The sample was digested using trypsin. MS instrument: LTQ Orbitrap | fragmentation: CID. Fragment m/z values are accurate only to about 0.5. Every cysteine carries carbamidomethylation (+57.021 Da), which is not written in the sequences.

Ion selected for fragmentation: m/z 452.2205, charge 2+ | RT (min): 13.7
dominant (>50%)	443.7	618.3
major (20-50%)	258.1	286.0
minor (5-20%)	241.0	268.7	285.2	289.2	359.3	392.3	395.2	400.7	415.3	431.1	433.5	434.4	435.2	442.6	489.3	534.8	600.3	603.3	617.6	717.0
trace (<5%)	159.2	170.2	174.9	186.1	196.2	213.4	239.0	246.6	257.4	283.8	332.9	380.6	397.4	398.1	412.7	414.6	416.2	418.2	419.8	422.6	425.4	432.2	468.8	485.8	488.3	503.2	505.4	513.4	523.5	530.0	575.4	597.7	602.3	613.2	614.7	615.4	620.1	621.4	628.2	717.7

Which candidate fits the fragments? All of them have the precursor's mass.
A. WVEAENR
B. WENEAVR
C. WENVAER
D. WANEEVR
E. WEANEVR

Candidate A. Matched b and y ions per candidate: 11 for A, 3 for B, 4 for C, 4 for D and 3 for E.

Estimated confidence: 99%
Explained peaks:
258.1 → a2
286.0 → b2
289.2 → y2
359.3 → y6++
415.3 → b3
416.2 → b3 isotope
418.2 → y3
443.7 → precursor-H2O++
489.3 → y4
600.3 → y5-H2O
618.3 → y5